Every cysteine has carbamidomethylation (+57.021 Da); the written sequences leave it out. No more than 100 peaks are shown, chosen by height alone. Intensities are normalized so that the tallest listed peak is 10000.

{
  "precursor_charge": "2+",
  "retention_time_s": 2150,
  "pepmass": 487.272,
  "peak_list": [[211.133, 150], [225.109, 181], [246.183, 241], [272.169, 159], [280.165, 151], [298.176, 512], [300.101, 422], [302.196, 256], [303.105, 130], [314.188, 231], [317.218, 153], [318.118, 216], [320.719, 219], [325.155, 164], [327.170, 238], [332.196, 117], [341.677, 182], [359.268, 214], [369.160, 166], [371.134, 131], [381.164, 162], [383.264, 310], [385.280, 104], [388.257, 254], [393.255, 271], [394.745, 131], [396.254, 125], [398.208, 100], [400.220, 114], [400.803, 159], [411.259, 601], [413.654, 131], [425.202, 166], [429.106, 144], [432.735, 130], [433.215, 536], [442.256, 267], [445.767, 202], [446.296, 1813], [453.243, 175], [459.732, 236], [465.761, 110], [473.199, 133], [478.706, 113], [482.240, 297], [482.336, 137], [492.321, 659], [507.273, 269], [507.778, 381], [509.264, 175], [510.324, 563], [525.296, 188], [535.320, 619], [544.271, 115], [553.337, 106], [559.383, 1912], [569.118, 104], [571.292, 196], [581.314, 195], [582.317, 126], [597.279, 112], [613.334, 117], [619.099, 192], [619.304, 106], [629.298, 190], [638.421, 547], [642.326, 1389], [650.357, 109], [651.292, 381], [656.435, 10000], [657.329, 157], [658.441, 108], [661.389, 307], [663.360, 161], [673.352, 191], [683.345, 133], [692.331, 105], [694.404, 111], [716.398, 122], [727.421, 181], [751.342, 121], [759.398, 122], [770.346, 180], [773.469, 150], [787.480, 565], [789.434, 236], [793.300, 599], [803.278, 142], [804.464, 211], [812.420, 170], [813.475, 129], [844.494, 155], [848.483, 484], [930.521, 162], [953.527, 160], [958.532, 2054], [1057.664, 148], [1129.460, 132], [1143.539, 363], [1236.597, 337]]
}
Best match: EGMPISLVK - firm
Mods: none; Elemental formula: C43H76N10O13S; Backbone bonds with an ion: 7 of 8; Protein match: Large ribosomal subunit assembly factor BipA (bipA, A0A1M5JGF5); Residues: 231-239; Organism: Flavobacterium johnsoniae; Neutral mass: 972.529 Da; Order not fixed by the main ion series: V8-K9
Peak annotations:
m/z 246.18: y2+
m/z 280.17: int. PIS-H2O
m/z 298.18: int. PIS
m/z 300.10: b3-H2O+
m/z 318.12: b3+
m/z 359.27: y3+
m/z 411.26: int. PISL
m/z 446.30: y4+
m/z 559.38: y5+
m/z 597.28: b6-H2O+
m/z 638.42: y6-H2O+
m/z 656.44: y6+
m/z 787.48: y7+
m/z 844.49: y8+

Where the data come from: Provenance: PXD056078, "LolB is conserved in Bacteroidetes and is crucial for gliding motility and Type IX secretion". Species of origin: Flavobacterium johnsoniae. Digestion was done with trypsin. The instrument was timsTOF Pro.